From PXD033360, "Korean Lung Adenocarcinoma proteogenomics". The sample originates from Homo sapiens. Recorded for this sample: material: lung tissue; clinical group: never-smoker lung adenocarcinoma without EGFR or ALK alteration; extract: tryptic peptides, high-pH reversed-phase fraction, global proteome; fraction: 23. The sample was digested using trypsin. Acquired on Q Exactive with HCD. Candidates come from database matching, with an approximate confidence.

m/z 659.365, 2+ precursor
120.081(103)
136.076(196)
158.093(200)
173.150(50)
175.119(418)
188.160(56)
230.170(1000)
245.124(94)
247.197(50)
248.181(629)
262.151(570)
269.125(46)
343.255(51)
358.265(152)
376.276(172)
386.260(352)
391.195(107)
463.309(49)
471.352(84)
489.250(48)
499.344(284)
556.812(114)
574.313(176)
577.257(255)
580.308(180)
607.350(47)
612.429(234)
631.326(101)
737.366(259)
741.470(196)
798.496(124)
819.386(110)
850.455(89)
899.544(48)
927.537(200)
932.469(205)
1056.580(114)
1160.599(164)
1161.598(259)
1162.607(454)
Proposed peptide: [+229.1629]-RLLEGEESR (90%)
Mods: a TMT 6/10/11-plex tag on the N-terminus
Monoisotopic mass: 1316.7251 Da
Matched intensity: 49%
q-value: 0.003
From protein: Keratin, type II cuticular Hb4 (KRT84, Q9NSB2)
Order not fixed by the main ion series: none
Peak annotations: 175.119 y1, 262.151 y2, 391.195 y3, 577.257 y5, 819.386 y7, 932.469 y8, 612.429 b3, 741.470 b4, 798.496 b5, 927.537 b6, 1056.580 b7, 158.093 y1-NH3, 245.124 y2-NH3, 471.352 a2, 230.170 tag ion